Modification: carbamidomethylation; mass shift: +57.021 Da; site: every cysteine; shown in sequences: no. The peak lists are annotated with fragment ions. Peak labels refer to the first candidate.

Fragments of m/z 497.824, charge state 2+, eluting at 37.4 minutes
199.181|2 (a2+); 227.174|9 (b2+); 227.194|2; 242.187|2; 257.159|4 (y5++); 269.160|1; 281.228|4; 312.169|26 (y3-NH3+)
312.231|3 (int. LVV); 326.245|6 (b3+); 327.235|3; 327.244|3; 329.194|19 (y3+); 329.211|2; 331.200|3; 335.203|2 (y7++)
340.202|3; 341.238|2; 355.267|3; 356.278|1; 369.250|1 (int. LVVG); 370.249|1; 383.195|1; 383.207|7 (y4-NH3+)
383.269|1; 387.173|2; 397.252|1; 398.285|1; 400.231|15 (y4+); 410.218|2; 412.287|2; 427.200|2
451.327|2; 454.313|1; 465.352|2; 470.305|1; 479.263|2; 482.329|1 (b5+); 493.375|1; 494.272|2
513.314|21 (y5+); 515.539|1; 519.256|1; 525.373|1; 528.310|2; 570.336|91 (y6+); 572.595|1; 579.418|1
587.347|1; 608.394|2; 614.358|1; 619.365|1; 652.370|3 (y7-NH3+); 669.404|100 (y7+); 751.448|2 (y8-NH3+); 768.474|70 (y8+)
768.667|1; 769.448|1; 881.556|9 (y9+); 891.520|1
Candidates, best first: {"LLVVGLAPGR": "very strong"}
Monoisotopic mass: 993.6335 Da
Explained intensity: 84%
Bonds covered: 7 of 9
Protein: Type-5 uracil-DNA glycosylase (CCNA_01618, A0A0H3C7W0)
Location: 57-66
Species: Caulobacter vibrioides
Residues whose order the peaks leave open: P8-R10

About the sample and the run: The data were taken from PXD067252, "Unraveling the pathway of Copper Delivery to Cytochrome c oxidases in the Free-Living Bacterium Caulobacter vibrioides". Sample origin: Caulobacter vibrioides NA1000. Recorded for this sample: strain: NA1000; material: whole cells. Proteolytic enzyme: trypsin. Recorded on timsTOF Pro.